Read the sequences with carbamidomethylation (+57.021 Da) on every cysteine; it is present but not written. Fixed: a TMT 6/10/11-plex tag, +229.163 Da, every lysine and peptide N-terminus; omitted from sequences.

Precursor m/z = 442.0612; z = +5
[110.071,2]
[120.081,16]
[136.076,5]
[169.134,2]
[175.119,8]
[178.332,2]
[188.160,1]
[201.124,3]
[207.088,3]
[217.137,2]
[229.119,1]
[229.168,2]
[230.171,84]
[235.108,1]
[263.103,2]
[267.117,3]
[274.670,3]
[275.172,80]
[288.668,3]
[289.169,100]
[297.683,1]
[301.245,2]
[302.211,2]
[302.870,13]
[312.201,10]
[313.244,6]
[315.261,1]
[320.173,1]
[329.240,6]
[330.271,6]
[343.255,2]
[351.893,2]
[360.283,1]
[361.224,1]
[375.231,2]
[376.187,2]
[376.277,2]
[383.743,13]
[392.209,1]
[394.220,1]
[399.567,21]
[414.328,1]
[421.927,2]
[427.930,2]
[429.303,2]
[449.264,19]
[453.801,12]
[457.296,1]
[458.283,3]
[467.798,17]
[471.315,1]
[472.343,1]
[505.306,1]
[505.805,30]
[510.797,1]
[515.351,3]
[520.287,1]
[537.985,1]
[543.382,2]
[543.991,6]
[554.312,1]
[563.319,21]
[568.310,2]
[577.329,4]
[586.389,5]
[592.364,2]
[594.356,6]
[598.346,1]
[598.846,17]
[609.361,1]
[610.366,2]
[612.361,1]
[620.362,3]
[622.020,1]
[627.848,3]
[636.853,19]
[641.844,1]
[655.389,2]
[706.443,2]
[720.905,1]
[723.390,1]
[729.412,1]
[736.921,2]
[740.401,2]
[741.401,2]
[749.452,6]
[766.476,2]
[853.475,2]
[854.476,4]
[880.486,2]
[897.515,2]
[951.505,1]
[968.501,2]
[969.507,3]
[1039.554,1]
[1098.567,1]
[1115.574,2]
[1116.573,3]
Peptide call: LD(-h2o)HKFDLMYAKR, moderate
Measured neutral mass: 2205.270 Da
Ions assigned:
b3++	289.169
cleaved tag	230.171
y6++	505.805
y7++	563.319
b6+++	399.567
y8++	636.853
y5++	449.264
b6++	598.846
b4++	467.798
immonium F	120.081
y4++	383.743
b4+++	312.201
y1	175.119
y9+++	543.991
y4-NH3	749.452
immonium Y	136.076
y3-NH3	586.389
b3	577.329
internal-DL-CO	201.124
internal-KFD	620.362
y8-H2O++	627.848
y2-NH3	515.351
y3++	302.211
b7++	655.389
internal-FD	263.103
immonium H	110.071
y4	766.476
y5-NH3	880.486
b1	343.255
internal-YAK	592.364
y5	897.515
y4-NH3++	375.231
internal-AK	429.303
internal-FDL	376.187
y7-H2O++	554.312
internal-DL	229.119
b5+++	361.224
b8++	720.905
internal-YA	235.108
y11+++	622.020
a1	315.261

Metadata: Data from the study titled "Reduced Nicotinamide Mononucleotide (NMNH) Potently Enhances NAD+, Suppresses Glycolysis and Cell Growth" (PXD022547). Taxonomy: Homo sapiens. Sample details: material: cultured cells. Enzyme used for proteolysis: trypsin. Spectra from Orbitrap Fusion Lumos, fragmentation method HCD.